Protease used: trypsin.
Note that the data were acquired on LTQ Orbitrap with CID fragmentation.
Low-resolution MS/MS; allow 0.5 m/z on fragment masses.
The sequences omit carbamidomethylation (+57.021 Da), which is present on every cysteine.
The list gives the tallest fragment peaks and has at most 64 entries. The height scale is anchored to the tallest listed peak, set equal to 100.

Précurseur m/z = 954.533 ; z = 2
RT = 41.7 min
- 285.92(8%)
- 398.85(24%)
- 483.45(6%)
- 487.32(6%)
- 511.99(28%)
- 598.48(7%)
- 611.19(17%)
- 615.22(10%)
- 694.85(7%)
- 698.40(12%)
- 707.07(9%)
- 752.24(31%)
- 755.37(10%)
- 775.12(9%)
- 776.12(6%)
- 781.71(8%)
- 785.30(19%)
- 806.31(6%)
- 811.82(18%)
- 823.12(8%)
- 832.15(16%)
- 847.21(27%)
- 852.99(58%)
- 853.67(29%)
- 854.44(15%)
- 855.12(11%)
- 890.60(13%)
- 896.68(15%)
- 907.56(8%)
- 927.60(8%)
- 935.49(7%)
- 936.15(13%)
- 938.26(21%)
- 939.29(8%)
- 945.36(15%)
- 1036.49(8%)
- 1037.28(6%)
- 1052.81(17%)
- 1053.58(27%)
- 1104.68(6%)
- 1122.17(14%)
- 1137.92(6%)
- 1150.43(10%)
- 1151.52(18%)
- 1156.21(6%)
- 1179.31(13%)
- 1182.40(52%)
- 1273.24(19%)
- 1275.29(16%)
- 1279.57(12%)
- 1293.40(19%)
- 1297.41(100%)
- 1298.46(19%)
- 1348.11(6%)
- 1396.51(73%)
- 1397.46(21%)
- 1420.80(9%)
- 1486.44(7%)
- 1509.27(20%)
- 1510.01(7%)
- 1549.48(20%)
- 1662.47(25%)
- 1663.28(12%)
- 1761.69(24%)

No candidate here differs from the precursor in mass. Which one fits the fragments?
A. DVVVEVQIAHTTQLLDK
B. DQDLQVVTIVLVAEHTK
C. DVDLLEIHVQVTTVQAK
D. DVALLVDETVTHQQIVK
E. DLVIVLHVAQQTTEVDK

Answer: D
The number of matched b and y ions is 4 for A, 4 for B, 6 for C, 26 for D and 2 for E.

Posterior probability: 0.99
Peak labels: 487.32 (y4), 615.22 (y5 +Q), 752.24 (y6 +H), 852.99 (y7 +T), 1053.58 (y9 +TV), 1182.40 (y10 +E), 1297.41 (y11 +D), 1396.51 (y12 +V), 755.37 (y13++ +L), 811.82 (y14++ +L), 847.21 (y15++ +A), 896.68 (y16++ +V), 285.92 (b3 +DVA), 398.85 (b4 +L), 511.99 (b5 +L), 611.19 (b6 +V), 855.12 (b8 +DE), 1156.21 (b11 +TVT), 1293.40 (b12 +H), 1549.48 (b14 +QQ), 775.12 (b14++), 1662.47 (b15 +I), 1761.69 (b16 +V), 935.49 (y8-NH3), 938.26 (b9-H2O), 1275.29 (b12-H2O), 945.36 (parent-H2O++), 939.29 (b9-H2O 13C), 1298.46 (y11 13C), 1397.46 (y12 13C), 1663.28 (b15 13C)